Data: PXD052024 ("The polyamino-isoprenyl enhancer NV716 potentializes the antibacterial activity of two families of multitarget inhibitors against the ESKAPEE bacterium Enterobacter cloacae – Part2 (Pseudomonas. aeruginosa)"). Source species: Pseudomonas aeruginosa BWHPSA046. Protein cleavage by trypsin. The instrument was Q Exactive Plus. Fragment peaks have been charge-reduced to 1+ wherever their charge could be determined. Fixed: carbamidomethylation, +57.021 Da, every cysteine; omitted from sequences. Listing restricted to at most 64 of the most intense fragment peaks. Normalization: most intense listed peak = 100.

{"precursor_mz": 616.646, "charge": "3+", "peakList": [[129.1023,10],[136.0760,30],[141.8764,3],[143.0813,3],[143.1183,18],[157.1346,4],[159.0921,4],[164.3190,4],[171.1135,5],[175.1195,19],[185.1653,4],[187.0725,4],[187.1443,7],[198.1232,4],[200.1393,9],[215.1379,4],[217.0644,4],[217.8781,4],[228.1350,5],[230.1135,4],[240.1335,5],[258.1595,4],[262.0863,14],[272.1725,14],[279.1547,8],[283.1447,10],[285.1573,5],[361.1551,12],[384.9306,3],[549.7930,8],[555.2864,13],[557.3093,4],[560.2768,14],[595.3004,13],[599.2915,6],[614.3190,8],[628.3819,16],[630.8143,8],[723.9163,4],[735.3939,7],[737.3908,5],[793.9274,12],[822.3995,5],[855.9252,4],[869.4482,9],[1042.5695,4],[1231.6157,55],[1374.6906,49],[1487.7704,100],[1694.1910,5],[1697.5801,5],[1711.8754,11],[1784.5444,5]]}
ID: M(ox)NVLFEERPSLHGFR
Certainty: fairly high, 90%
Mods: oxidation on M1
Monoisotopic mass: 1846.9148 Da
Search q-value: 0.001
Fragment ions: 175.1195 = y_1, 262.0863 = b_2, 361.1551 = b_3, 549.7930 = y_9++, 557.3093 = b_5-CH4SO, 614.3190 = y_10++, 735.3939 = y_12-H2O++, 793.9274 = y_13++, 1374.6906 = y_11, 1487.7704 = y_12